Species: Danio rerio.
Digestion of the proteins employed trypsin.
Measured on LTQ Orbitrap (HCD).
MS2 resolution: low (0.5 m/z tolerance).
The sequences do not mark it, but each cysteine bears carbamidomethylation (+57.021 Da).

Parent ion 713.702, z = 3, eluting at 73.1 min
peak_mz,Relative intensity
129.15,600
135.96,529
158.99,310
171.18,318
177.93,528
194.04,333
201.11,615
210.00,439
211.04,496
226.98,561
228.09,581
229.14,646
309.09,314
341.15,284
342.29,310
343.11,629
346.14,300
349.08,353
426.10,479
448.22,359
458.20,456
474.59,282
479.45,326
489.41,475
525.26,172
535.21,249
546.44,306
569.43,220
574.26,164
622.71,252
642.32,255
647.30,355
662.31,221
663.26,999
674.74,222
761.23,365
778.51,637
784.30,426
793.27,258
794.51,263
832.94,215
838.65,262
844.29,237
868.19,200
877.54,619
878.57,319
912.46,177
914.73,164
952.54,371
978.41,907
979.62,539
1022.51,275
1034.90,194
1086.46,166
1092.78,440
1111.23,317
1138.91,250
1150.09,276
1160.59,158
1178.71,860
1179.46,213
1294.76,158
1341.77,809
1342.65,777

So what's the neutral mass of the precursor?
With 1.00728 as the proton mass, (m/z − 1.00728) × 3 = 2138.084 Da.

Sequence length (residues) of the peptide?
19 residues in total.

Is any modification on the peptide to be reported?
No, none.

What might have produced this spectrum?
VQNDIDIYSLTVDSKVSSR (0.99)

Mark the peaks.
135.96 -> Imm-Y; 228.09 -> b2+; 342.29 -> b3+; 448.22 -> y4+; 546.44 -> y10++; 662.31 -> y12-H2O++; 778.51 -> y7+; 832.94 -> y15-H2O++; 877.54 -> y8+; 878.57 -> y8+ M+1; 1178.71 -> y11+; 1341.77 -> y12+; 1342.65 -> y12+ M+1